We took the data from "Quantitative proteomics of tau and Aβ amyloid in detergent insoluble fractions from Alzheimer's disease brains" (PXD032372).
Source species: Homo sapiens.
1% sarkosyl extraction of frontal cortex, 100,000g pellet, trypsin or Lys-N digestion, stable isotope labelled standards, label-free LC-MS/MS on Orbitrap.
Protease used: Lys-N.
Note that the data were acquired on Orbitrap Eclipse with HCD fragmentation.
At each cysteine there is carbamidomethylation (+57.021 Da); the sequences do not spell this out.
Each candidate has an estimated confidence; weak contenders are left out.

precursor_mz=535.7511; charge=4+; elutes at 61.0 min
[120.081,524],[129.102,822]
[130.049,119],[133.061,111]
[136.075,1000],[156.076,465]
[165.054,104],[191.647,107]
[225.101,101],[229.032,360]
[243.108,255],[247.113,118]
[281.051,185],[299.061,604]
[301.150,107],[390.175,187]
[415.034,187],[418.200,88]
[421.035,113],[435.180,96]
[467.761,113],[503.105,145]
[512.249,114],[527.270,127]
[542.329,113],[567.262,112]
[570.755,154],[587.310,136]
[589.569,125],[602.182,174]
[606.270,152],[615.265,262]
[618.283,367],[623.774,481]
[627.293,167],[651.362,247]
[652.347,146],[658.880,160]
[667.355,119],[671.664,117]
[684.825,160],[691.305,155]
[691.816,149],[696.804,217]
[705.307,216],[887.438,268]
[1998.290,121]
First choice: KGDSKKDDEENYLDLFSH
ID confidence: 0.90
Alternatives: none
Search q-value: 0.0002; From protein: KH domain-containing, RNA-binding, signal transduction-associated protein 1 (KHDRBS1, Q07666); Position in protein: 134-151; Precursor neutral mass: 2138.975 Da; Residues whose order the peaks leave open: K1-D3, S4-D7, D8-N11, D14-L15
Explained peaks:
120.08  imm(F)
136.08  imm(Y)
156.08  y1
225.10  y2-H2O
243.11  y2
301.15  b3
390.18  y3
615.27  b11-NH3^2
618.28  y5
623.77  b11^2
691.31  y11^2
696.80  b12-NH3^2
705.31  b12^2